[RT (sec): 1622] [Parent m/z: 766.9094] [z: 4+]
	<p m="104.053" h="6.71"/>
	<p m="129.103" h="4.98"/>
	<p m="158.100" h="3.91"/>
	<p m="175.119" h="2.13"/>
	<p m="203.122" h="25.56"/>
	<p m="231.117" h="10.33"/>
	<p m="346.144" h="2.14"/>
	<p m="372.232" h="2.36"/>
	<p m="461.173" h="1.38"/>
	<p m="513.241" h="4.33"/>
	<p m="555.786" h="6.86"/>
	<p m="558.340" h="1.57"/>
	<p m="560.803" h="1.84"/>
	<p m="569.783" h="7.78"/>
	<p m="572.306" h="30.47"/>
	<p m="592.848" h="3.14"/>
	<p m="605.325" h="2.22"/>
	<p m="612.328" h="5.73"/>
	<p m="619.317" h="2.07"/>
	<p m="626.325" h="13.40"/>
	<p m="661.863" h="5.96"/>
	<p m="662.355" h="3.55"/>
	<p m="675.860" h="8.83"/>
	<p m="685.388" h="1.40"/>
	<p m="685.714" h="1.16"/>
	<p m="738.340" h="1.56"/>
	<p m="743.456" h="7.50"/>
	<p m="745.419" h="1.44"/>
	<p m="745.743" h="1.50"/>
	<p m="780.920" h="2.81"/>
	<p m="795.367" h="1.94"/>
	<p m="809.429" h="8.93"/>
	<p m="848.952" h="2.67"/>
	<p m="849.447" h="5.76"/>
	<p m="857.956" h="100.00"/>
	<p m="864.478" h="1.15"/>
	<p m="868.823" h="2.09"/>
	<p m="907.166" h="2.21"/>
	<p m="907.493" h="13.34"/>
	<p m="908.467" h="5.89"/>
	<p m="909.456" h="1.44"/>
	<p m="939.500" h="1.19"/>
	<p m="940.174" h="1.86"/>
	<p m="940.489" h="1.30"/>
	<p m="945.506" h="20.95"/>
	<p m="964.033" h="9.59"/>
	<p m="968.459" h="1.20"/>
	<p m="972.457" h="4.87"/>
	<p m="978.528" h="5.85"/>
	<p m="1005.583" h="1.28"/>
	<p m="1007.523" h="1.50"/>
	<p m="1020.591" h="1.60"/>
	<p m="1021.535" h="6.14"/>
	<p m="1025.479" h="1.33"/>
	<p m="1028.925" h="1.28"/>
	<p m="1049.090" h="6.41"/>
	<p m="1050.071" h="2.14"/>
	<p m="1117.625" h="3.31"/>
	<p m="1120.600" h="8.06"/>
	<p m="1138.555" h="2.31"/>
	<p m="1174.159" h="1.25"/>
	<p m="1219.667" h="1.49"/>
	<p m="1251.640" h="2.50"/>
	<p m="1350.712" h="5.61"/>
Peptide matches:
  MVDDEKLHGILVPGGFGDRGIDGKVNAVR 99%
Modified residues: none
Molecular formula: C133H218N40O41S
Error: +5.3 ppm
Intensity explained: 80%
Bond coverage: 17 of 28
From protein: CTP synthase (pyrG, Q6LYU4)
Residues: 343-371
Protein's organism: Methanococcus maripaludis
Residues the ladder does not order: E5-K6, G15-D18, R19-D22, G23-K24, V25-V28
Ions assigned:
mz,ion
104.053,immonium M
175.119,y1
203.122,a2
231.117,b2
346.144,b3
372.232,y7^2+
461.173,b4
513.241,b9^2+
558.340,y5
569.783,b10^2+
572.306,y17^3+
592.848,y11^2+
605.325,y18^3+
626.325,b11^2+
675.860,b12^2+
743.456,y7
745.419,y22^3+
780.920,y15^2+
809.429,y16^2+
848.952,y17-H2O^2+
849.447,y17-NH3^2+
857.956,y17^2+
868.823,y25^3+
907.166,y26^3+
907.493,y18^2+
945.506,y27^3+
964.033,y19^2+
968.459,b8
978.528,y28^3+
1025.479,b9
1049.090,y21^2+
1117.625,y22^2+
1138.555,b10
1174.159,y23^2+
1251.640,b11
1350.712,b12

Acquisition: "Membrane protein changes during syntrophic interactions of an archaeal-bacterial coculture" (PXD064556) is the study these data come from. Species listed for the study: Nitratidesulfovibrio vulgaris str. Hildenborough and Methanococcus maripaludis S2. The sample: treatment: monoculture; material: whole cells; medium: CCMA medium, anaerobic, 37 °C; time: stationary phase. Protease: trypsin. Mass spectrometer Orbitrap Exploris 480, fragmentation HCD.